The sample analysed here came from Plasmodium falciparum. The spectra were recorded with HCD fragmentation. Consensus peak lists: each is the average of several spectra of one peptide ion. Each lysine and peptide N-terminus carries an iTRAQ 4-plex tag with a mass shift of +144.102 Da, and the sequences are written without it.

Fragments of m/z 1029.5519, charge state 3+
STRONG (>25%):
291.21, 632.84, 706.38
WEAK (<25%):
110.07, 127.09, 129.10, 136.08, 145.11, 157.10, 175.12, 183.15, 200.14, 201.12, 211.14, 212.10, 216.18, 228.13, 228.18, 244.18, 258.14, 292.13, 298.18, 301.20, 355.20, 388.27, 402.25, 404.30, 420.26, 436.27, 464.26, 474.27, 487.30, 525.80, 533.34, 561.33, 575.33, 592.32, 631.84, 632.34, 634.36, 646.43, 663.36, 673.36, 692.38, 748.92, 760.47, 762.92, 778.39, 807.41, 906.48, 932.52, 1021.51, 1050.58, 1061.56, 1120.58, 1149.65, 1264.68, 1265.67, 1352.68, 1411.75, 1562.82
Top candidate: VGYQADKVDFIPISGFEGDNLIEK (secure, 99%)
Elemental formula: C133[13C]9H220N31[15N]3O42 | Theoretical neutral mass: 3085.6337 Da | Share of listed intensity explained: 78% | Order not shown by the fragments: P12-I13, S14-F16, G18-D19
Ions assigned: b9++ at 632.84, y1 at 291.21, b10++ at 706.38, y2 at 420.26, intact tag at 145.11, internal IP-CO at 183.15, immonium Y at 136.08, b6 at 778.39, y3 at 533.34, b11++ at 762.92, y5 at 760.47, b7++ at 525.80, y7 at 932.52, y2-H2O at 402.25, b9 at 1264.68, a3 at 436.27, b8++ at 575.33, b4 at 592.32, b3 at 464.26, internal IP at 211.14, b9 13C at 1265.67, internal DKV at 487.30, y11 at 1352.68, y13 at 1562.82, internal NL at 228.13, y4 at 646.43, y8 at 1061.56, b1 at 244.18, b10 at 1411.75, a1 at 216.18, internal IS at 201.12, internal PIS at 298.18, b7 at 1050.58, internal NL-CO at 200.14, b5 at 663.36, internal YQ at 292.13, b2 at 301.20, b8 at 1149.65, internal PISG at 355.20, internal ISG at 258.14